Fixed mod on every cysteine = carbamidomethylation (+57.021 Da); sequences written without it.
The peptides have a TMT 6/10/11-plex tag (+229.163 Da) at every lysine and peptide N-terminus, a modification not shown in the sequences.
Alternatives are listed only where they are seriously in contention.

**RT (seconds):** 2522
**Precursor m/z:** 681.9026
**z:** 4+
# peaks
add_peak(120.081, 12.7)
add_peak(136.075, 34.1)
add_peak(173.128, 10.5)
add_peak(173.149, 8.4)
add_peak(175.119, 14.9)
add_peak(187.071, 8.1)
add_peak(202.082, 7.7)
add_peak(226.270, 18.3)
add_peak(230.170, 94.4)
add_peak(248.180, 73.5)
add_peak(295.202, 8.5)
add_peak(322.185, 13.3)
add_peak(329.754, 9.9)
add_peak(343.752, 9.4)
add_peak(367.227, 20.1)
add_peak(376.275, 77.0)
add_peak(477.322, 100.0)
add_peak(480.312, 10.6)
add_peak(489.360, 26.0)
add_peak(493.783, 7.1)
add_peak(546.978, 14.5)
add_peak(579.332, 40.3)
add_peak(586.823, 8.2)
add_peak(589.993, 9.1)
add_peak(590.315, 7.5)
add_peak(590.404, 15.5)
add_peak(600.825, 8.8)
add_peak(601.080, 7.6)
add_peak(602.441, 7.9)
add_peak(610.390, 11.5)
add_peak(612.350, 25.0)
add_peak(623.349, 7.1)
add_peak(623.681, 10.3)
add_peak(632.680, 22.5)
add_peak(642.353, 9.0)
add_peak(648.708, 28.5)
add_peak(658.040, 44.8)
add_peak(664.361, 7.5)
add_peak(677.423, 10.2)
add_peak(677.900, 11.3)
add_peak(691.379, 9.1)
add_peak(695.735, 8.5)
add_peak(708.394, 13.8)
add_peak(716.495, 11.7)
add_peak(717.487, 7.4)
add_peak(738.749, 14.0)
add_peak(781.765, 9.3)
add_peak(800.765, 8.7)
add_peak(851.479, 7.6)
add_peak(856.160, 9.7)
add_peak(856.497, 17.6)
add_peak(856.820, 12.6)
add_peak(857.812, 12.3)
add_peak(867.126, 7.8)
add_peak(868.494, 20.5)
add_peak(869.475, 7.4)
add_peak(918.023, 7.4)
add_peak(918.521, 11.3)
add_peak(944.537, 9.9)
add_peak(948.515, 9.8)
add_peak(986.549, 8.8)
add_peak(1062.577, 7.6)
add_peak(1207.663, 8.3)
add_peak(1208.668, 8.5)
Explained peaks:
  376.275 y1
  489.360 y2
  602.441 y3
  716.495 y4
  546.978 b8+++
  589.993 b9+++
  948.515 b10++
  632.680 b10+++
  708.394 b12+++
  136.075 immonium Y
  230.170 whole tag
Ranking:
1) SKEAYEKDEQINLLK, probability 99%
Modifications: only the fixed ones | Calculated mass: 2723.5881 Da | Cleavages seen: 7 of 14 | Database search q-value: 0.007 | Measured neutral mass: 2723.581 Da

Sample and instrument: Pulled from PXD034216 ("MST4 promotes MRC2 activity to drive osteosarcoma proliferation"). The sample was sourced from Homo sapiens. Experimental condition: strain: SaOS-2; material: osteosarcoma cells; tmt mix: MST4 overexpression and empty vector control, three replicates each. Cleaved with trypsin. MS/MS on Orbitrap Fusion, fragmentation by HCD.